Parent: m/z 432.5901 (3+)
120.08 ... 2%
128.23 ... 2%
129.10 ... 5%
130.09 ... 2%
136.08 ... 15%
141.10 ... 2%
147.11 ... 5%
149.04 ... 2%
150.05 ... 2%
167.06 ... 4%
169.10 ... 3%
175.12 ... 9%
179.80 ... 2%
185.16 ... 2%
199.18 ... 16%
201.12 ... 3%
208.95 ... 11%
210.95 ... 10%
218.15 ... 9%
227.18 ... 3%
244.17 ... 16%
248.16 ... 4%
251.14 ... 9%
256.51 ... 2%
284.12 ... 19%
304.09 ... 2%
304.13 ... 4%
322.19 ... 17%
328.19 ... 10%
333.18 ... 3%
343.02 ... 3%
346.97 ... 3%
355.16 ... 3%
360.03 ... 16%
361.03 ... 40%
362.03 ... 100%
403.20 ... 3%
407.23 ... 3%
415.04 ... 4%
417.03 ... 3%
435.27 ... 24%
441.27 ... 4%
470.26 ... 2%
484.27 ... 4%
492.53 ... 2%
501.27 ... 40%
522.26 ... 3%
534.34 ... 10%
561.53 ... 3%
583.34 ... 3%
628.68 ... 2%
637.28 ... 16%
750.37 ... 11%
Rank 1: LVDIIAAVPADAK
Posterior probability: 99%
Modified residues: none
Elemental formula: C59H102N14O18
Calculated mass: 1294.7497 Da
Mass error: -0.9 ppm
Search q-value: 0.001
Protein: Elongator complex protein 3 (LOC113494549, A0A7E5VKB9)
Position in protein: 58-70
Precursor neutral mass: 1294.748 Da
Ion assignments:
- y1-H2O, 129.10
- y1-NH3, 130.09
- y1, 147.11
- a2, 185.16
- y2-NH3, 201.12
- y2, 218.15
- y5^2, 251.14
- b3, 328.19
- y3, 333.18
- b4, 441.27
- y5, 501.27

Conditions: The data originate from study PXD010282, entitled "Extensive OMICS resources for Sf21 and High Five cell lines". Species in the dataset: Spodoptera frugiperda and Trichoplusia ni. Proteolysis: trypsin. Fragment m/z values are singly charged equivalents where a charge could be assigned, and as recorded otherwise.